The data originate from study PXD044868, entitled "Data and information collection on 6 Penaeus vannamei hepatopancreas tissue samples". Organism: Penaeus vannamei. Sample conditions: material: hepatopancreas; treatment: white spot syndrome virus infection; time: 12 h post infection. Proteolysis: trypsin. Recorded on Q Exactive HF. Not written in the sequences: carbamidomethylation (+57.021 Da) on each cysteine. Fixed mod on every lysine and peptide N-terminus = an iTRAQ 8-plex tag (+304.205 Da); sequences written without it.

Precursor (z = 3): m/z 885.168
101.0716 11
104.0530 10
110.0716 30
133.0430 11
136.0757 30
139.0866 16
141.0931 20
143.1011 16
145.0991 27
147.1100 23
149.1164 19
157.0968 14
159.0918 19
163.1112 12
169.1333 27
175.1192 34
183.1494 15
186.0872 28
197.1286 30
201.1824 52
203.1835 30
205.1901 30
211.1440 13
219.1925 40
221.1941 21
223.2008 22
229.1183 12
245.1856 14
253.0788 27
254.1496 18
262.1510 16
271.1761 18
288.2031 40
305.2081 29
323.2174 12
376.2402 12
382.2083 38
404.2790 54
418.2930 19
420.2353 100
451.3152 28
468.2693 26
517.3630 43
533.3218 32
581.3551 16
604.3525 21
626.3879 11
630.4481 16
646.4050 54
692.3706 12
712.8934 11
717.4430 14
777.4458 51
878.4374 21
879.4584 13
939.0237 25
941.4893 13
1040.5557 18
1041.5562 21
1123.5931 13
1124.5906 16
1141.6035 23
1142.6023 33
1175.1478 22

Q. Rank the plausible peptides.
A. DILMPIIENKGEQFEIR (99%)

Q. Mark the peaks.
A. 420.24 [b1]; 646.41 [b3]; 777.45 [b4]; 288.20 [y2]; 175.12 [y1]; 533.32 [b2]; 939.02 [y13 2+]; 878.44 [y7]; 271.18 [y2-NH3]; 692.37 [y5]; 101.07 [immonium Q]; 712.89 [y9 2+]; 104.05 [immonium M]